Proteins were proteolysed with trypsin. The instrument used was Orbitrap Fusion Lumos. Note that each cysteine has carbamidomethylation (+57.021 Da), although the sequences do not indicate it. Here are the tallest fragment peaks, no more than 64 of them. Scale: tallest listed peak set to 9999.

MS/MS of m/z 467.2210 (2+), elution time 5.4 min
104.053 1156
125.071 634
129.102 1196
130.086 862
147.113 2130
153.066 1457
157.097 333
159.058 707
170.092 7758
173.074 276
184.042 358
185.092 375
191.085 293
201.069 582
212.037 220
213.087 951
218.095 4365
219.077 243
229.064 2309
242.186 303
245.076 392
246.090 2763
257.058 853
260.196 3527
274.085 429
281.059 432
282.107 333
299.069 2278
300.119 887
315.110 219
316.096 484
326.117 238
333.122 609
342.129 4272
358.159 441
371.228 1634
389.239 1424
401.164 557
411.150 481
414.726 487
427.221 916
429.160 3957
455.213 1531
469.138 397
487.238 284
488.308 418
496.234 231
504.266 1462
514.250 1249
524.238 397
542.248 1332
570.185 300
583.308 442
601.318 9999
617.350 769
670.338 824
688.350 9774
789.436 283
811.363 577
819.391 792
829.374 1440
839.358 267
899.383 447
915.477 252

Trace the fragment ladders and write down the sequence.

The precursor m/z of 467.2210 at charge 2+ translates to a neutral mass of 932.427 Da.

y ladder (C-terminus first), start = water + proton (19.018):
y1 147.113: +128.095 = K
y2 260.196: +113.083 = L/I
y3 389.239: +129.043 = E
y4 504.266: +115.027 = D
y5 601.318: +97.052 = P
y6 688.350: +87.032 = S
y7 819.391: +131.041 = M
Gap from the last y ion to MH+: 114.04 = N

b-ion ladder, read starting at the N-terminus, from a single proton (1.007):
b2 246.090: +245.083 = a gap (could be M + N, in either order)
b3 333.122: +87.032 = S

Match: NMSPDEIK, calculated mass 932.427 Da. The masses do not tell L from I, so that choice is not read from the ladders.

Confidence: 99%
Assigned peaks: 104.053 = imm M | 129.102 = y1-H2O | 130.086 = y1-NH3 | 147.113 = y1 | 157.097 = int(SP-CO) | 185.092 = int(SP) | 213.087 = int(PD) | 218.095 = a2 | 229.064 = b2-NH3 | 242.186 = y2-H2O | 245.076 = int(DE) | 246.090 = b2 | 260.196 = y2 | 282.107 = int(SPD-H2O) | 300.119 = int(SPD) | 315.110 = b3-H2O | 316.096 = b3-NH3 | 333.122 = b3 | 342.129 = int(PDE) | 358.159 = int(DEI) | 371.228 = y3-H2O | 389.239 = y3 | 429.160 = int(SPDE) | 455.213 = int(PDEI) | 487.238 = y4-NH3 | 504.266 = y4 | 583.308 = y5-H2O | 601.318 = y5 | 670.338 = y6-H2O | 688.350 = y6 | 819.391 = y7